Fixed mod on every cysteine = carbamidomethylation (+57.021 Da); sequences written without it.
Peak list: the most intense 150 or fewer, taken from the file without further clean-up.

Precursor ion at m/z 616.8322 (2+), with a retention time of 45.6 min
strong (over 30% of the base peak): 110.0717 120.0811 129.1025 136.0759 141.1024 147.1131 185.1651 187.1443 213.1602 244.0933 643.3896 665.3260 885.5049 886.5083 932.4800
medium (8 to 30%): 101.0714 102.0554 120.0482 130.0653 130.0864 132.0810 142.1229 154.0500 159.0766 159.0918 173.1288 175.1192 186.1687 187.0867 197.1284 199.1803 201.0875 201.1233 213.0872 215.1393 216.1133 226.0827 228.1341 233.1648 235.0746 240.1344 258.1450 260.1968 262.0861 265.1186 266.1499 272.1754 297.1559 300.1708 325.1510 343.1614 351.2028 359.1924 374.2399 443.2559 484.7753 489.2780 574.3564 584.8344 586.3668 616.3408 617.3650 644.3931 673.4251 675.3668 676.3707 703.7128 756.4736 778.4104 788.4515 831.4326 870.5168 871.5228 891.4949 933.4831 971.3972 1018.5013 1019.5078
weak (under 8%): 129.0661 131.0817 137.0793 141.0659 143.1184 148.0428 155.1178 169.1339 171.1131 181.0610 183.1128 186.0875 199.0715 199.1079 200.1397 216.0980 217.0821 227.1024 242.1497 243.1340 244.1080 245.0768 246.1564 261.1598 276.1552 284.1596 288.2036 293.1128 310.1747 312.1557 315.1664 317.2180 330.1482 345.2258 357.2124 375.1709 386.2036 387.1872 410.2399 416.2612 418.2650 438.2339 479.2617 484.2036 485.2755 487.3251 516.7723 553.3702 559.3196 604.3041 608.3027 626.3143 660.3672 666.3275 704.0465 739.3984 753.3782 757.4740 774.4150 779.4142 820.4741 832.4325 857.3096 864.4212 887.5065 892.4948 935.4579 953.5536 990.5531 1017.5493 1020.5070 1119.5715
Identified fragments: 147.1131 (y1 +K) | 260.1968 (y2 +L) | 374.2399 (y3 +N) | 487.3251 (y4 +L) | 574.3564 (y5 +S) | 673.4251 (y6 +V) | 788.4515 (y7 +D) | 885.5049 (y8 +P) | 443.2559 (y8²⁺) | 516.7723 (y9²⁺ +M[+15.9949]) | 1119.5715 (y10 +S) | 201.1233 (b2 +IS) | 129.1025 (y1-H2O) | 130.0864 (y1-NH3) | 357.2124 (y3-NH3) | 484.7753 (y9-CH4SO²⁺) | 183.1128 (b2-H2O) | 284.1596 (b3-CH4SO) | 330.1482 (b3-H2O) | 173.1288 (a2) | 584.8344 (p-CH4SO²⁺) | 485.2755 (y9-CH4SO²⁺ 13C) | 886.5083 (y8 13C) | 887.5065 (y8 13C2)
Best match: ISM[+15.9949]PDVSLNLK [99%]
Modifications: oxidation on M3
Chemical formula: C53H93N13O18S
Mass error: +1.3 ppm
Bonds covered: 10 of 10
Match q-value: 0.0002
Organism: Mus musculus
Precursor neutral mass: 1231.650 Da
Stretches of unproven order: none
Another precursor seems to contribute: TLM[+15.9949]NLGGLAVAR (2+, m/z 616.35): 175.1192 (y1) | 215.1393 (b2) | 246.1564 (y2) | 345.2258 (y3) | 416.2612 (y4) | 586.3668 (y6) | 643.3896 (y7) | 756.4736 (y8) | 870.5168 (y9) | 1017.5493 (y10)

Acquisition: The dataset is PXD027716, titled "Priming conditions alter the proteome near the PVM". Sampled organism(s): Mus musculus. The protein sample was treated with trypsin for digestion. Instrument: Q Exactive HF; fragmentation: HCD.